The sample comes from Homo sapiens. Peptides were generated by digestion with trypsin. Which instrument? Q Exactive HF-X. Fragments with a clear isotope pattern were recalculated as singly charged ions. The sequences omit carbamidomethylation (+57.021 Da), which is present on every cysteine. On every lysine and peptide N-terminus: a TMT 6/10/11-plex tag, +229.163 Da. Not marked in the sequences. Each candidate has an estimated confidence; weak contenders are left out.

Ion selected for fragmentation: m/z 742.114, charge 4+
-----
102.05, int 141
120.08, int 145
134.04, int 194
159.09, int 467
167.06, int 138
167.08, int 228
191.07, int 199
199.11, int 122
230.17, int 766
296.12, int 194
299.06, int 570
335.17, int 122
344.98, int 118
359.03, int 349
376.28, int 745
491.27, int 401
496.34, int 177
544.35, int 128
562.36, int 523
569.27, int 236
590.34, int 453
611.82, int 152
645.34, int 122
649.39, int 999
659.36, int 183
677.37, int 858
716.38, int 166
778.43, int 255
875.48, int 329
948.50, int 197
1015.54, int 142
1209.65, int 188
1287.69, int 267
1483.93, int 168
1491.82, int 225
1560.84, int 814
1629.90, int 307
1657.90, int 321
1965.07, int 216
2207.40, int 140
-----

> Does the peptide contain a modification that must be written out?
Yes, the peptide has phosphorylation on S11 and phosphorylation on S15.

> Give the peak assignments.
y1 +K at 376.28 | y2 +W at 562.36 | y3 +S at 649.39 | y4 +E at 778.43 | y5 +P at 875.48 | b3 +SSS at 491.27 | b4 +V at 590.34 | b5 +S at 677.37 | b10 at 1491.82 | y2-H2O at 544.35 | y7-H3PO4 at 1015.54 | y9-H3PO4 at 1209.65 | b5-H2O at 659.36 | b11-H3PO4 at 1560.84 | b12-H3PO4 at 1657.90 | immonium E at 102.05 | immonium W at 159.09 | cleaved tag at 230.17

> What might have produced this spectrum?
SSSVSPSSWKS[+79.9663]PPAS[+79.9663]PESWK
Conf.: 95%

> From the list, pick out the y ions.
y1, y2, y3, y4 and y5.

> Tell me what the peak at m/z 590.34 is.
At m/z 590.34 the ion is b4, which denotes the first 4 residues (SSSV), charge 1+.

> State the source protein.
Chromosome alignment-maintaining phosphoprotein 1 (CHAMP1, Q96JM3), residues 372 to 391.

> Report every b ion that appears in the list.
b3, b4, b5 and b10.